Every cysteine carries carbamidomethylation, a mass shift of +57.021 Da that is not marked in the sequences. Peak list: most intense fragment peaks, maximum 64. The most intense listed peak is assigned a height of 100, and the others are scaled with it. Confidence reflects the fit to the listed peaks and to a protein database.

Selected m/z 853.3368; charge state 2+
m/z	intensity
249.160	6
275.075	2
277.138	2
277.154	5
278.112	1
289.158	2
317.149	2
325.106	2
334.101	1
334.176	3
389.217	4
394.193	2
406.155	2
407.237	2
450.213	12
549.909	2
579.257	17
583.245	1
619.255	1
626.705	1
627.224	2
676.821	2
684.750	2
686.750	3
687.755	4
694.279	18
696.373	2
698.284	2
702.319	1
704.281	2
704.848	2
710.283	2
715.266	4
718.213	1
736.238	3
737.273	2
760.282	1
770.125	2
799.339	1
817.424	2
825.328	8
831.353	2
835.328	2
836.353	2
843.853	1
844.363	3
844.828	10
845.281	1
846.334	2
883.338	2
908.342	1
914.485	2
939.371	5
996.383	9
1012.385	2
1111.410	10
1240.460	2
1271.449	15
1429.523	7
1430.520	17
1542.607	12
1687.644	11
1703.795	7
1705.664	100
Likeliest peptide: YLGTCDGNMDEGSMR
Match confidence: almost certain
Modified residues: only the fixed ones
Calculated monoisotopic mass: 1704.6542 Da
Precursor error: +2.8 ppm
Explained intensity: 69%
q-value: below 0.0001
Protein: Aspartyl/glutamyl-tRNA(Asn/Gln) amidotransferase subunit B (gatB, Q57DK8)
Protein positions: 203-217
Protein's organism: Brucella abortus
Labelled peaks:
249.160	6	a2
275.075	2	n/a
277.138	2	n/a
277.154	5	b2
278.112	1	n/a
289.158	2	n/a
317.149	2	n/a
325.106	2	n/a
334.101	1	n/a
334.176	3	b3
389.217	4	n/a
394.193	2	n/a
406.155	2	n/a
407.237	2	n/a
450.213	12	y4
549.909	2	n/a
579.257	17	y5
583.245	1	n/a
619.255	1	n/a
626.705	1	n/a
627.224	2	y11-H2O^2+
676.821	2	n/a
684.750	2	n/a
686.750	3	y12^2+
687.755	4	n/a
694.279	18	y6
696.373	2	n/a
698.284	2	n/a
702.319	1	n/a
704.281	2	n/a
704.848	2	n/a
710.283	2	b6
715.266	4	y13^2+
718.213	1	n/a
736.238	3	n/a
737.273	2	n/a
760.282	1	n/a
770.125	2	n/a
799.339	1	n/a
817.424	2	n/a
825.328	8	y7
831.353	2	n/a
835.328	2	n/a
836.353	2	n/a
843.853	1	n/a
844.363	3	n/a
844.828	10	p-NH3^2+
845.281	1	n/a
846.334	2	n/a
883.338	2	n/a
908.342	1	n/a
914.485	2	n/a
939.371	5	y8
996.383	9	y9
1012.385	2	b9
1111.410	10	y10
1240.460	2	n/a
1271.449	15	y11
1429.523	7	y13
1430.520	17	n/a
1542.607	12	y14
1687.644	11	n/a
1703.795	7	n/a
1705.664	100	p

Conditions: Sample species: Brucella abortus. The sample: material: cell lysate; extract: Strep-tag affinity pull-down of MpcA (MagStrep XT beads). Protein digestion was performed with trypsin. The peptides were measured on timsTOF Pro.